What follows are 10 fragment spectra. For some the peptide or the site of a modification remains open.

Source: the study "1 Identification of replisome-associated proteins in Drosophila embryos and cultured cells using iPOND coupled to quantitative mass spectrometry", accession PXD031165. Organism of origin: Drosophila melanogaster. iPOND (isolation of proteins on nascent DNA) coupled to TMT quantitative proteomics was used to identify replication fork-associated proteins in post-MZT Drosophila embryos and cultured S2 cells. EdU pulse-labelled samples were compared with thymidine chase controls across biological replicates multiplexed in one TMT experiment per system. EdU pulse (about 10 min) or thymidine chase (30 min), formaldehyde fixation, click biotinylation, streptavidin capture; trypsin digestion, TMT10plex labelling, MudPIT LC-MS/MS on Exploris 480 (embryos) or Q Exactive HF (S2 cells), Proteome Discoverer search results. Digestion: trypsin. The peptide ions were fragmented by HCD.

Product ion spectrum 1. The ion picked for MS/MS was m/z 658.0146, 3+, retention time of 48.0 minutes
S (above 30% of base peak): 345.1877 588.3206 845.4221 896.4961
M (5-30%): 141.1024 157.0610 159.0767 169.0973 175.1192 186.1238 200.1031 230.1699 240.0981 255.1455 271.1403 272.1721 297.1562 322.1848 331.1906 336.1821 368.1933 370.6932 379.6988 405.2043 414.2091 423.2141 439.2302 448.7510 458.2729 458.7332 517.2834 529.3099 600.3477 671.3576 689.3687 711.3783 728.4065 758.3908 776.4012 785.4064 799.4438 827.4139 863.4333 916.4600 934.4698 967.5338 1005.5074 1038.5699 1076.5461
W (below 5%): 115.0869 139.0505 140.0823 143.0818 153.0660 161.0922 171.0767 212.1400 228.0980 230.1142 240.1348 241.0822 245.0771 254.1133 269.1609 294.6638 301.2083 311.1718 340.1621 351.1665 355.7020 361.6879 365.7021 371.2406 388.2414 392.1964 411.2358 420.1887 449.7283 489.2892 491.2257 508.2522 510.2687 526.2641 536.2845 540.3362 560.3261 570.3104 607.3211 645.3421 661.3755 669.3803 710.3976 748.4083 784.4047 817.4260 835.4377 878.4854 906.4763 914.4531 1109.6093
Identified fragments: y1 (175.1192); y2 (272.1721); y3 (371.2406); y3(2+) (186.1238); y4 (458.2729); y5 (529.3099); y6 (600.3477); y7 (728.4065); y8 (799.4438); y9 (896.4961); y9(2+) (448.7510); y10 (967.5338); y11 (1038.5699); y12 (1109.6093); b1 (301.2083); b2 (388.2414); b3 (517.2834); b4 (588.3206); b5 (689.3687); b6 (776.4012); b7 (863.4333); b8 (934.4698); b9 (1005.5074); b10 (1076.5461); y2-NH3 (255.1455); y7-H2O (710.3976); y7-NH3 (711.3783); y7-H2O(2+) (355.7020); y9-H2O (878.4854); y18-H2O(2+) (827.4139); b4-H2O (570.3104); b5-H2O (671.3576); b6-H2O (758.3908); b7-H2O (845.4221); b8-H2O (916.4600); a3 (489.2892); a4 (560.3261); a5 (661.3755); a6 (748.4083); a7 (835.4377); a8 (906.4763); internal AA-CO (115.0869); internal AP-CO (141.1024); internal AA (143.0818); internal SA (159.0767); internal AP (169.0973); internal AQ (200.1031); internal SAA (230.1142); internal AAP (240.1348); internal AQA (271.1403); internal PAQ (297.1562); internal AAAP (311.1718); internal APAQ (368.1933); internal PAQAA (439.2302); internal PAQAAS (526.2641); whole tag (230.1699)
Leading candidate: [TMT6plex]-ASEATSSAAAPAQAASVPR
Reliability: 99%
Elemental formula: C79[13C]4H139N24[15N]O30
Precursor error: -0.2 ppm
Organism: Drosophila melanogaster

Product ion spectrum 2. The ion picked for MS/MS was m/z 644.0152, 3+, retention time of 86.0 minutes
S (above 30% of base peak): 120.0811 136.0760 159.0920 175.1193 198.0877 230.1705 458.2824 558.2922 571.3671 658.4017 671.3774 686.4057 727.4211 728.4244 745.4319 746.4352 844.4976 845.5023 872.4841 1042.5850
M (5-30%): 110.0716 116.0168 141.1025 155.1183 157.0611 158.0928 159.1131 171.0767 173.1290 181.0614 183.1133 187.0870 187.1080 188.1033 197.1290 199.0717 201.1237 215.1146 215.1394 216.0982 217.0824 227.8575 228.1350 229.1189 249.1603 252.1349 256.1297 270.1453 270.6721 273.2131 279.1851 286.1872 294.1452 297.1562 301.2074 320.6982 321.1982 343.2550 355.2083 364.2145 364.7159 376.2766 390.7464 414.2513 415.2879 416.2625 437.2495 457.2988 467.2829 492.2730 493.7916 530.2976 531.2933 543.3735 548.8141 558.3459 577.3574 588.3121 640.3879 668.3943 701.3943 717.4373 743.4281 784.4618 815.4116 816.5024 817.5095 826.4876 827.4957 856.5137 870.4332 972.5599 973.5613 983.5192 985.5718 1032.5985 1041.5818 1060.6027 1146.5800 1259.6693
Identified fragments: y1 (175.1193); y4 (416.2625); y5 (531.2933); y8 (870.4332); y9 (983.5192); y10 (1146.5800); y11 (1259.6693); b1 (301.2074); b3 (558.2922); b4 (671.3774); b5 (784.4618); b7 (1060.6027); y1-NH3 (158.0928); y2-NH3 (215.1146); a1 (273.2131); a3 (530.2976); imm. Y (136.0760); whole tag (230.1705)
Leading candidate: [TMT6plex]-APC[Carbamidomethyl]IIYID[Dehydrated]EIDAIGR
Reliability: 65%
Next best: [TMT6plex]-APC[Carbamidomethyl]IIYIDEID[Dehydrated]AIGR, 15%; [TMT6plex]-APC[Carbamidomethyl]IIYIDE[Dehydrated]IDAIGR, 10%
The fragments leave the site open.
Organism: Drosophila melanogaster

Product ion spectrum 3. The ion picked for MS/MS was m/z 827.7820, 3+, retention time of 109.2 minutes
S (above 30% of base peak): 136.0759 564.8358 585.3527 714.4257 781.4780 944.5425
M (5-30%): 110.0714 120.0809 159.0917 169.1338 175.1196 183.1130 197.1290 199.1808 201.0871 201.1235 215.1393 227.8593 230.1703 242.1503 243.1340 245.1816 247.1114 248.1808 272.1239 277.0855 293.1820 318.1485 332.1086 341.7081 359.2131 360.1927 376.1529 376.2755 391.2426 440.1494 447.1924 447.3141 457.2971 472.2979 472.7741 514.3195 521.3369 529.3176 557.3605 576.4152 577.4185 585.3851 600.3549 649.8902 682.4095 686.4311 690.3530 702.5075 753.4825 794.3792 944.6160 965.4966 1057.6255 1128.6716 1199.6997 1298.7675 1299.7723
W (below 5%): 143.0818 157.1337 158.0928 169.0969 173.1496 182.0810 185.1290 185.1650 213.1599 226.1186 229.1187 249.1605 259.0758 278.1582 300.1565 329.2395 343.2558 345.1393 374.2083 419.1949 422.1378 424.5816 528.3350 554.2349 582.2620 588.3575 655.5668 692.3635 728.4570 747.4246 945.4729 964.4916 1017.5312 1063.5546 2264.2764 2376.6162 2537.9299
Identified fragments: b1 (329.2395); b3 (457.2971); b4 (514.3195); b5 (585.3527); b6 (682.4095); b7 (781.4780); b8 (944.5425); b9 (1057.6255); b10 (1128.6716); b11 (1199.6997); b12 (1298.7675); y2-H2O (243.1340); a5 (557.3605); a7 (753.4825); internal GAP (226.1186); internal AAV (242.1503); internal AAE (272.1239); internal AEV (300.1565); internal AVM[Oxidation] (318.1485); internal PVY (360.1927); internal VM[Oxidation]E (376.1529); internal M[Oxidation]EY-H2O (422.1378); internal M[Oxidation]EY (440.1494); internal AVM[Oxidation]E (447.1924); imm. Y (136.0759); whole tag (230.1703); b12 M+1 (1299.7723)
Leading candidate: [TMT6plex]-VGAGAPVYLAAVM[Oxidation]EYLAAEVLE
Reliability: 90%
Elemental formula: C111[13C]4H182N23[15N]O34S
Precursor error: +6.7 ppm

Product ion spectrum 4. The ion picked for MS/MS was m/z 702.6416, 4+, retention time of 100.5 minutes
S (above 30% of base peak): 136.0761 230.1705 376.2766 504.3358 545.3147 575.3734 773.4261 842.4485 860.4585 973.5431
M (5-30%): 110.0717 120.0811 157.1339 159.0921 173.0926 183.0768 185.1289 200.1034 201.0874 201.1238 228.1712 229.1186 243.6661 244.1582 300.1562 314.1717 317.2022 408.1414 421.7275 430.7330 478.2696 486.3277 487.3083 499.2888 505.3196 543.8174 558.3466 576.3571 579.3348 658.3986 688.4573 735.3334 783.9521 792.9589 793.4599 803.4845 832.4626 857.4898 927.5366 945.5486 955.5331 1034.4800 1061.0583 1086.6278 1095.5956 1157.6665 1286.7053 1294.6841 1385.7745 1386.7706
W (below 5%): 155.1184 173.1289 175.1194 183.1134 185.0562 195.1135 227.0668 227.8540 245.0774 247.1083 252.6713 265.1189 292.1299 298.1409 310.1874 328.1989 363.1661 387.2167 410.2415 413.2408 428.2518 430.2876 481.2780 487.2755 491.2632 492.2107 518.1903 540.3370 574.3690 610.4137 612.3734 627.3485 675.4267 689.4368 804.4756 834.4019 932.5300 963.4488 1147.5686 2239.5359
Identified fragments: y1 (376.2766); y2 (504.3358); y2(2+) (252.6713); y3 (575.3734); y4 (688.4573); y5 (803.4845); y6 (932.5300); y7 (1095.5956); y9 (1294.6841); b2 (201.1238); b13(2+) (792.9589); y2-H2O (486.3277); y2-NH3 (487.3083); y2-NH3(2+) (244.1582); y3-NH3 (558.3466); b2-H2O (183.1134); b3-H2O (298.1409); b13-H2O(2+) (783.9521); a2 (173.1289); internal AEV (300.1562); internal IAE (314.1717); internal AQY (363.1661); internal YED (408.1414); internal IAEV (413.2408); internal AQYE (492.2107); imm. Y (136.0761); whole tag (230.1705); b13(2+) M+1 (793.4599)
Leading candidate: SLDLDSIIAEVK[TMT6plex]AQYEDIAQK[TMT6plex]
Reliability: 99%
Elemental formula: C119[13C]8H209N27[15N]2O41
Precursor error: +0.1 ppm
Organism: Homo sapiens

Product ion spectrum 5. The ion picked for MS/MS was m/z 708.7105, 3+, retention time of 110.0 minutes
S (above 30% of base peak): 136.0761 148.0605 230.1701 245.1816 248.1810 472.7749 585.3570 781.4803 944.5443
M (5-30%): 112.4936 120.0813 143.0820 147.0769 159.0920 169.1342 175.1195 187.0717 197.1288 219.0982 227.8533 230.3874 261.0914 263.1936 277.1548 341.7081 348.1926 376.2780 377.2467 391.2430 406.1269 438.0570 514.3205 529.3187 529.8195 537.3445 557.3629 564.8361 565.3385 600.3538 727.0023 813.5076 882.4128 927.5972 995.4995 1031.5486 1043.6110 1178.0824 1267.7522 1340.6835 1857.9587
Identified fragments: y1 (148.0605); y2 (219.0982); b4 (514.3205); b5 (585.3570); b7 (781.4803); b8 (944.5443); a5 (557.3629); internal YLA (348.1926); imm. Y (136.0761); whole tag (230.1701)
Leading candidate: [TMT6plex]-VGAGAPVYLAAVMEYLAAE
Reliability: 90%
Elemental formula: C95[13C]4H155N20[15N]O28S
Precursor error: -3.7 ppm

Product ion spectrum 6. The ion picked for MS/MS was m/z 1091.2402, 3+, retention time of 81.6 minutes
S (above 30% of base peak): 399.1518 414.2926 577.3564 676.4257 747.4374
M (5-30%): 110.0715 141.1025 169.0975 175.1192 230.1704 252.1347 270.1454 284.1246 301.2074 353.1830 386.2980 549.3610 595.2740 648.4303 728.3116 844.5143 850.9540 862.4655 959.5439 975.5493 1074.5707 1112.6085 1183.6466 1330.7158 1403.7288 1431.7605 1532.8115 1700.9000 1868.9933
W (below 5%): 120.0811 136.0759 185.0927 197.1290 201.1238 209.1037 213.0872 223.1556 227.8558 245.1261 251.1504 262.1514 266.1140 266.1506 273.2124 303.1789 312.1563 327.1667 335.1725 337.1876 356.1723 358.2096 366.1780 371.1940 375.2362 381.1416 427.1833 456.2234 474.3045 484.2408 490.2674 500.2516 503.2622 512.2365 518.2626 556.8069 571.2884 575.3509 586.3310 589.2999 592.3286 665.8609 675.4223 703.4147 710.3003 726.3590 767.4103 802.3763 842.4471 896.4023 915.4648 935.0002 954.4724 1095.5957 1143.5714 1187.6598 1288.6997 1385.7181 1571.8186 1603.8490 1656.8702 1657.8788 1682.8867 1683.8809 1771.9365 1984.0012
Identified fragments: y1 (175.1192); y2 (262.1514); y3 (375.2362); y4 (474.3045); y5 (575.3509); y7 (747.4374); y8 (862.4655); y9 (975.5493); y10 (1112.6085); y10(2+) (556.8069); y11 (1183.6466); y11(2+) (592.3286); y12 (1330.7158); y12(2+) (665.8609); y13 (1431.7605); y14 (1532.8115); y15 (1603.8490); y16 (1700.9000); y16(2+) (850.9540); y17 (1771.9365); y18 (1868.9933); y18(2+) (935.0002); y19 (1984.0012); b1 (301.2074); b2 (414.2926); b3 (577.3564); b4 (676.4257); b6 (844.5143); b7 (959.5439); b8 (1074.5707); b9 (1187.6598); b10 (1288.6997); b11 (1403.7288); b13 (1571.8186); y2-NH3 (245.1261); y3-NH3 (358.2096); y16-H2O (1682.8867); y16-NH3 (1683.8809); y16-NH3(2+) (842.4471); b11-H2O (1385.7181); a1 (273.2124); a2 (386.2980); a3 (549.3610); a4 (648.4303); internal PA-CO (141.1025); internal PA (169.0975); internal DP-CO (185.0927); internal VP (197.1290); internal TV (201.1238); internal AH (209.1037); internal DP (213.0872); internal HL-CO (223.1556); internal HL (251.1504); internal PAT-H2O (252.1347); internal PAP (266.1506); internal PAT (270.1454); internal PAD (284.1246); internal PAPA (337.1876); internal FAH (356.1723); internal HLD (366.1780); internal PATT (371.1940); internal PADD (399.1518); internal PADDL (512.2365); internal PATTF (518.2626); internal PATTFA (589.2999); imm. H (110.0715); imm. F (120.0811); imm. Y (136.0759); whole tag (230.1704)
Leading candidate: [TMT6plex]-AIYVPADDLTDPAPATTFAHLDATTVLSR
Reliability: 99%
Elemental formula: C144[13C]4H232N35[15N]O47
Precursor error: +0.4 ppm

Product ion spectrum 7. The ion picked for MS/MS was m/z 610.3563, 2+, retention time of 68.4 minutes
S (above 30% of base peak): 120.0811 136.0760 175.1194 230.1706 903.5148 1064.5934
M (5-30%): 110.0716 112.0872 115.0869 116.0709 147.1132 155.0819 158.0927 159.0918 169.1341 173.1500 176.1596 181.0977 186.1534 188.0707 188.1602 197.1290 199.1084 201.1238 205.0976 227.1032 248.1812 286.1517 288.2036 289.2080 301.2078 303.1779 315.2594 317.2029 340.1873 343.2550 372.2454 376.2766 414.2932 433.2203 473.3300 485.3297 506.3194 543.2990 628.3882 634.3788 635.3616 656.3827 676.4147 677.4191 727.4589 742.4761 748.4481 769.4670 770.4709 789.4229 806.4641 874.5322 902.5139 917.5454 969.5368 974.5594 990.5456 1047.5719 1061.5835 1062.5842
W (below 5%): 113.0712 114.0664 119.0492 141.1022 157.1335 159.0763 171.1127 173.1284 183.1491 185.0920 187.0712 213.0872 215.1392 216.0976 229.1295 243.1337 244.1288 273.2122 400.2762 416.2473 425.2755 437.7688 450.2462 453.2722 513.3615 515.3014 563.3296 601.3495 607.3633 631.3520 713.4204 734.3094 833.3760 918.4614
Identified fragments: y1 (175.1194); y3 (303.1779); y4 (450.2462); y5 (563.3296); y6 (676.4147); y8 (902.5139); b1 (317.2029); b3 (543.2990); b4 (656.3827); b5 (769.4670); y1-NH3 (158.0927); y2-NH3 (229.1295); y3-NH3 (286.1517); y4-NH3 (433.2203); a1 (289.2080); a3 (515.3014); a4 (628.3882); p-NH3(2+) (601.3495); internal PEL (340.1873); internal PELL (453.2722); imm. R-NH3 (112.0872); imm. F (120.0811); whole tag (230.1706); y6 M+1 (677.4191); b5 M+1 (770.4709); y8 M+1 (903.5148)
Leading candidate: [TMT6plex]-SPELLFGAR at M+1
Reliability: 99%
Elemental formula: C53[13C]4H92N13[15N]O15
Organism: Drosophila melanogaster

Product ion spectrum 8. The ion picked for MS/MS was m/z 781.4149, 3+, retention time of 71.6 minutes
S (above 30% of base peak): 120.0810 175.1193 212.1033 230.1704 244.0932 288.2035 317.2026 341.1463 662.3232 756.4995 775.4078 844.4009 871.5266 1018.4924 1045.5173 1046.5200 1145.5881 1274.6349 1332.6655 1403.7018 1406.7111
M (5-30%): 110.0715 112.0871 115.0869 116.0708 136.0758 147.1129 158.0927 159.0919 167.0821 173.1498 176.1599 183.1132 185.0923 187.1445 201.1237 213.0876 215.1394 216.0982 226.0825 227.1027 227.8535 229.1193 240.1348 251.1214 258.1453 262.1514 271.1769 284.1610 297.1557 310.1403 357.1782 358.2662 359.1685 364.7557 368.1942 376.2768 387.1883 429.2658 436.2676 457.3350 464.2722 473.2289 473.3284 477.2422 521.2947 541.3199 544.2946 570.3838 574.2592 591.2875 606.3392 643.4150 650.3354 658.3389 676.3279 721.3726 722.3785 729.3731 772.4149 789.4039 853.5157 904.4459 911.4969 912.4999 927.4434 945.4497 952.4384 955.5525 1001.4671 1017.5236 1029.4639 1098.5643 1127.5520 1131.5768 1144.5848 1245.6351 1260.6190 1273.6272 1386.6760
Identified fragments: y1 (175.1193); y2 (262.1514); y4 (477.2422); y5 (591.2875); y6 (662.3232); y7 (775.4078); y8 (904.4459); y9 (1018.4924); y10 (1131.5768); y11 (1260.6190); b2 (457.3350); b3 (643.4150); b4 (756.4995); b5 (871.5266); b5(2+) (436.2676); b8(2+) (606.3392); y1-NH3 (158.0927); y3-NH3 (359.1685); y5-NH3 (574.2592); y9-NH3 (1001.4671); b5-H2O (853.5157); internal PNE (341.1463); internal NEI (357.1782); imm. R-NH3 (112.0871); imm. W (159.0919); whole tag (230.1704)
Leading candidate: K[TMT6plex]VWLDPNEINEIANTNSR
Reliability: 55%
Next best: [TMT6plex]-KVWLDPNEINEIANTNSR, 40%
The fragments leave the site open.
Organism: Drosophila melanogaster

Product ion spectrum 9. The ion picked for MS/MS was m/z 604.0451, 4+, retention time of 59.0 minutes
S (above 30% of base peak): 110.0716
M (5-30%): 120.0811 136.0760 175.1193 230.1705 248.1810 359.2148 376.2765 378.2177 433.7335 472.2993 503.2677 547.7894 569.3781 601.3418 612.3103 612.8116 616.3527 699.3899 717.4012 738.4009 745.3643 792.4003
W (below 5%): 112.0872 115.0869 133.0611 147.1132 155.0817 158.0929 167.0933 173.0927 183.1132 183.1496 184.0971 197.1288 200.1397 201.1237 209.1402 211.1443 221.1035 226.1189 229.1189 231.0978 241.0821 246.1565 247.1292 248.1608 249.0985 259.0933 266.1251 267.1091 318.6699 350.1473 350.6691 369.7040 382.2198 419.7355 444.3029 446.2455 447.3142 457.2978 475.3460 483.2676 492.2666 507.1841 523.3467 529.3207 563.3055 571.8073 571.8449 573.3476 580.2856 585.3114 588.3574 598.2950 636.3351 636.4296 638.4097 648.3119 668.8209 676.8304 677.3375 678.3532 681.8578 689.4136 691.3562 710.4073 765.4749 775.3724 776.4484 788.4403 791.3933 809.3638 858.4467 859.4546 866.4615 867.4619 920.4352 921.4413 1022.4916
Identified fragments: y6 (809.3638); b1 (359.2148); b2 (472.2993); b3 (601.3418); b4 (738.4009); b4(2+) (369.7040); b5 (866.4615); b5(2+) (433.7335); b6(2+) (483.2676); b7(2+) (547.7894); b8(2+) (612.3103); b9(2+) (676.8304); b10(2+) (745.3643); y5-CH4SO (648.3119); y7-CH4SO (858.4467); a2 (444.3029); a3 (573.3476); a4 (710.4073); internal LP-CO (183.1496); internal VE-CO (201.1237); internal LP (211.1443); internal PQ (226.1189); internal VE (229.1189); internal EE-CO (231.0978); internal EE-H2O (241.0821); internal EH-H2O (249.0985); internal EE (259.0933); internal HQ (266.1251); internal EH (267.1091); internal PQR (382.2198); imm. H (110.0716); imm. R-NH3 (112.0872); imm. F (120.0811); whole tag (230.1705); b8(2+) M+1 (612.8116); b9(2+) M+1 (677.3375); y7-CH4SO M+1 (859.4546); b5 M+1 (867.4619)
Leading candidate: [TMT6plex]-EIEHQVEEEHLPQRM[Oxidation]DF at M+2
Reliability: 90%
Next best: [TMT6plex]-EIEHQVEEEHLP[Oxidation]QRMDF at M+2, 5%
The fragments leave the site open.
Elemental formula: C101[13C]4H160N27[15N]O35S
Organism: Drosophila melanogaster

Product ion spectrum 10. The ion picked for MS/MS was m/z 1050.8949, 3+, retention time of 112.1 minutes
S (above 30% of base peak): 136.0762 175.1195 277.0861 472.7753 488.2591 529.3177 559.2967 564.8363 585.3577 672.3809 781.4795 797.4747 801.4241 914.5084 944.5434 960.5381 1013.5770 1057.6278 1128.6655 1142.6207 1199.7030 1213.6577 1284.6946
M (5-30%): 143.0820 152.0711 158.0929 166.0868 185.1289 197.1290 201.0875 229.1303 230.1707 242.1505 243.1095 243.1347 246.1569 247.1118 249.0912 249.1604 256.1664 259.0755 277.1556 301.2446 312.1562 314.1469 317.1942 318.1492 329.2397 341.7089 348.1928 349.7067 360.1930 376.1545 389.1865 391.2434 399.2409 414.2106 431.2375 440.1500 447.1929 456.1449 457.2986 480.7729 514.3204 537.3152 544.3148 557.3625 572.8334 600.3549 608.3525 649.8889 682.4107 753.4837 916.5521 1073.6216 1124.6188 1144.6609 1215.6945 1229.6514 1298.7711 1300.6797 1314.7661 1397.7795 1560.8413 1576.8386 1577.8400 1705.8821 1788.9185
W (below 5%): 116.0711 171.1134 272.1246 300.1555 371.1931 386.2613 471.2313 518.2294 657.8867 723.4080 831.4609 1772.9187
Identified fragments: none
Leading candidate: no peptide assigned